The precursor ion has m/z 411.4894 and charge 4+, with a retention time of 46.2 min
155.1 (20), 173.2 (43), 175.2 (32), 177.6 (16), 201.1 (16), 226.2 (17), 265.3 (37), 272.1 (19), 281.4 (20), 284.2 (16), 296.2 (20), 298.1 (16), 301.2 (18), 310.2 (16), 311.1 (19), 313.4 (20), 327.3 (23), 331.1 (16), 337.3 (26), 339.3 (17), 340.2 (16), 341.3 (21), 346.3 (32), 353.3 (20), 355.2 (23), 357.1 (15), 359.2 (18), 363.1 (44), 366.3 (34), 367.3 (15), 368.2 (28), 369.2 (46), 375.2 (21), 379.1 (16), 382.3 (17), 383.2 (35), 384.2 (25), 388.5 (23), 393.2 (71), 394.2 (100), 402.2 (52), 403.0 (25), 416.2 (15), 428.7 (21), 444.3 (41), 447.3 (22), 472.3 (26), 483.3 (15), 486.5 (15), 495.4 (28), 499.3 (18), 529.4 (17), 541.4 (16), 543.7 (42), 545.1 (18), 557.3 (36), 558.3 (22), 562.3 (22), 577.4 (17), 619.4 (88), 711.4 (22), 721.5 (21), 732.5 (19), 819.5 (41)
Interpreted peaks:
346.3  y3
447.3  y4
562.3  y5
619.4  y6
310.2  y6 2+
732.5  y7
819.5  y8
495.4  y10 2+
543.7  y11 2+
363.1  y11 3+
444.3  b4
557.3  b5
711.4  b7
541.4  b11 2+
301.2  a3
529.4  a5
Top hit: IKSDIPGLSIGDTAKK
Confidence: 99%
Formula: C72H127N19O24
Bonds covered: 10 of 15
Neutral mass: 1641.928 Da

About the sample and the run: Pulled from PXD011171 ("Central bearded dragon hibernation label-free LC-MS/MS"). Source organism: Pogona vitticeps. Proteins were proteolysed with trypsin. Instrument | Orbitrap Fusion Lumos. MS2 resolution: low (0.5 m/z tolerance).